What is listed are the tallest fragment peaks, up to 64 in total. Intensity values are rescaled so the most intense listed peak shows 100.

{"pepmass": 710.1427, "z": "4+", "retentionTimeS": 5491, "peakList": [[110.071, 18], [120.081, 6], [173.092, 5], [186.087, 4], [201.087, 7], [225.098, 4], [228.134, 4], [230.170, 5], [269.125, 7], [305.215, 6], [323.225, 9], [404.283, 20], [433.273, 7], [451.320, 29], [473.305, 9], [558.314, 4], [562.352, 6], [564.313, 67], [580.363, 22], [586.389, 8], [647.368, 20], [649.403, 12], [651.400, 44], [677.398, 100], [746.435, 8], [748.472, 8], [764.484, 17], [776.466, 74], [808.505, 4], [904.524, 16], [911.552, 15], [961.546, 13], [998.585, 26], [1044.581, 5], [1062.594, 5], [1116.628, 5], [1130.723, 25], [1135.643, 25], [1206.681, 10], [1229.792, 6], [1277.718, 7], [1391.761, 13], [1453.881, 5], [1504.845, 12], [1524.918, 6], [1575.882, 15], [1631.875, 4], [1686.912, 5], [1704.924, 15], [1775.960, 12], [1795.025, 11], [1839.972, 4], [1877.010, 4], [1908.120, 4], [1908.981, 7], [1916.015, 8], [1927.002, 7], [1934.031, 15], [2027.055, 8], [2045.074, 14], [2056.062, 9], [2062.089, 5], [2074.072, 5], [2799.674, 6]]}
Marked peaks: immonium H = 110.071 | immonium F = 120.081 | internal-TA = 173.092 | internal-QG = 186.087 | internal-AE = 201.087 | internal-HS = 225.098 | internal-VQ = 228.134 | intact tag = 305.215 | b1 = 404.283 | y1 = 451.320 | y2-H2O = 562.352 | b2 = 564.313 | y2 = 580.363 | a3 = 649.403 | y3 = 651.400 | b3 = 677.398 | a4 = 748.472 | y4 = 764.484 | b4 = 776.466 | b5 = 904.524 | y5 = 911.552 | b6 = 961.546 | y6 = 998.585 | b7-H2O = 1044.581 | b7 = 1062.594 | y7 = 1135.643 | y8 = 1206.681 | y9 = 1277.718 | y10 = 1391.761 | y11 = 1504.845 | y12 = 1575.882 | b13 = 1631.875 | y13-H2O = 1686.912 | y13 = 1704.924 | y14 = 1775.960 | b15 = 1839.972 | y15 = 1877.010 | b16-H2O = 1908.981 | y16-H2O = 1916.015 | b16 = 1927.002 | y16 = 1934.031 | y17-NH3 = 2045.074 | b17-H2O = 2056.062 | y17 = 2062.089 | b17 = 2074.072
Top candidate: [TMTpro]-VC[Carbamidomethyl]LVQGTAEALNAAHSFIAEK[TMTpro]
Confidence: 99%
Modifications: a TMTpro tag on the N-terminus, carbamidomethylation on C2 and a TMTpro tag on K21; Elemental formula: C113[13C]14H207N29[15N]4O37S; Calculated monoisotopic mass: 2836.5402 Da; Error: +0.5 ppm; Explained intensity: 82%; Bond coverage: 20 of 20; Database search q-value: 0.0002; Observed mass: 2836.542 Da; Order not shown by the fragments: none

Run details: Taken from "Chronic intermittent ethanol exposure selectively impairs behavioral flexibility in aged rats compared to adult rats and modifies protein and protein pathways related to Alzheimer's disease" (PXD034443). The origin of the sample is Rattus norvegicus. Sample details: material: hippocampus; time: aged (70 weeks old at start); tmt mix: ethanol gavage and water gavage rats; fraction: 14. Proteins were cut into peptides with trypsin. Run on Q Exactive HF.